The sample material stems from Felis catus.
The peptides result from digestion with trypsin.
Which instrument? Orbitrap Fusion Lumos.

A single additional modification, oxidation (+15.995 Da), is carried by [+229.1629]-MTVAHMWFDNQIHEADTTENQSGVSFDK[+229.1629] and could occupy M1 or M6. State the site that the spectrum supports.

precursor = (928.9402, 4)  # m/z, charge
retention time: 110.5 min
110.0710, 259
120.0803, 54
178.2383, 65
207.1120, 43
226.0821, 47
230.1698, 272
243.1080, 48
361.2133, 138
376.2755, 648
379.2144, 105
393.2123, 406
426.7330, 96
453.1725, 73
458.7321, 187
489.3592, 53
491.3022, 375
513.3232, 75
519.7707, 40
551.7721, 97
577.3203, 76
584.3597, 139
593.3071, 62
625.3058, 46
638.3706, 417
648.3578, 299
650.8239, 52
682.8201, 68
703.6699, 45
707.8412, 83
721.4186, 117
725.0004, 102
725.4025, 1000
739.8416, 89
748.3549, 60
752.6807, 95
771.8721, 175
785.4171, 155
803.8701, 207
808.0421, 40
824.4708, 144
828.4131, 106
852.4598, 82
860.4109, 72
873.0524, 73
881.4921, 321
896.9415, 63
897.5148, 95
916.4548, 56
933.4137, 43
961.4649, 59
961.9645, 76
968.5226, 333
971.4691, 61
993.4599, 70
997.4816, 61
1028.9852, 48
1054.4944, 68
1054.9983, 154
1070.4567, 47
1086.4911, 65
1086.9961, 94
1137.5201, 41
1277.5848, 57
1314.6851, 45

The modification sits at M1, so the peptide is [+229.1629]-M[+15.9949]TVAHMWFDNQIHEADTTENQSGVSFDK[+229.1629]. There is a fit between b(5)^2 at 393.2123, b(4) at 648.3578 and b(5) at 785.4171 and M1, and none between b(5)^2 at 393.2123, b(4) at 648.3578 and b(5) at 785.4171 and M6.

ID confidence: 0.99
What each peak is:
m/z 110.0710: imm H
m/z 120.0803: imm F
m/z 230.1698: intact tag
m/z 243.1080: int. NQ
m/z 376.2755: y(1)
m/z 393.2123: b(5)^2
m/z 453.1725: int. HEAD
m/z 458.7321: b(6)^2
m/z 491.3022: y(2)
m/z 513.3232: b(3)-64
m/z 551.7721: b(7)^2
m/z 577.3203: b(3)
m/z 584.3597: b(4)-64
m/z 625.3058: b(8)^2
m/z 638.3706: y(3)
m/z 648.3578: b(4)
m/z 682.8201: b(9)^2
m/z 721.4186: b(5)-64
m/z 725.4025: y(4)
m/z 739.8416: b(10)^2
m/z 785.4171: b(5)
m/z 803.8701: b(11)^2
m/z 824.4708: y(5)
m/z 852.4598: b(6)-64
m/z 860.4109: b(12)^2
m/z 873.0524: b(20)^3
m/z 881.4921: y(6)
m/z 916.4548: b(6)
m/z 968.5226: y(7)
m/z 993.4599: b(14)^2
m/z 1028.9852: b(15)^2
m/z 1086.4911: b(16)^2
m/z 1086.9961: b(16)^2 13C